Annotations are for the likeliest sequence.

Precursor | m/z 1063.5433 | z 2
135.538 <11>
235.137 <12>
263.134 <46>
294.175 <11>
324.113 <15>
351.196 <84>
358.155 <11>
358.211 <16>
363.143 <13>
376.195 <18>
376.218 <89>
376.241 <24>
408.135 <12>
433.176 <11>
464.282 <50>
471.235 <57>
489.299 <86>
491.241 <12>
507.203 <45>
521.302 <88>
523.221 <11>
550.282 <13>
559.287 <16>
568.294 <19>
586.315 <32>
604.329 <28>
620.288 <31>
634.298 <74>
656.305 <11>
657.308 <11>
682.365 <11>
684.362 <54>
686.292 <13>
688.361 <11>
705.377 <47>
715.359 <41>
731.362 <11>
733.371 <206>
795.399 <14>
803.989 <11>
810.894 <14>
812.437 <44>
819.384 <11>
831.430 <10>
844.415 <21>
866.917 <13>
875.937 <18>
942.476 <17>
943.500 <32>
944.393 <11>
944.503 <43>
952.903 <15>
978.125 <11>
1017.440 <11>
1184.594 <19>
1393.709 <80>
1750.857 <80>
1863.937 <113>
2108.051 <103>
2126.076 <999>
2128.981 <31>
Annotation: 294.175 y2 +FK | 351.196 y3 +G | 464.282 y4 +I | 521.302 y5 +G | 684.362 y6 +Y | 812.437 y7 +Q | 1393.709 y12 | 819.384 y14++ +DE | 1750.857 y15 +L | 875.937 y15++ | 1863.937 y16 +I | 263.134 b2 +YV | 376.218 b3 +I | 489.299 b4 +L | 604.329 b5 +D | 733.371 b6 +E | 943.500 b8 +PI | 795.399 y7-NH3 | 688.361 y12-H2O++ | 866.917 y15-H2O++ | 358.211 b3-H2O | 586.315 b5-H2O | 715.359 b6-H2O | 235.137 a2 | 705.377 a6 | 358.155 int(LDE)
Proposed sequence: YVILDEPIQNEQYGIGFK
Chance of being right: 99%
Chemical formula: C99H148N22O30; Calculated monoisotopic mass: 2125.0732 Da; Precursor error: -0.5 ppm; Explained intensity: 43%; Backbone bonds with an ion: 12 of 17; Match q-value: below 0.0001; Precursor neutral mass: 2125.072 Da; Residues the ladder does not order: Y1-V2, P7-I8, Q9-E11, F17-K18

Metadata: Proteins were cut into peptides with trypsin.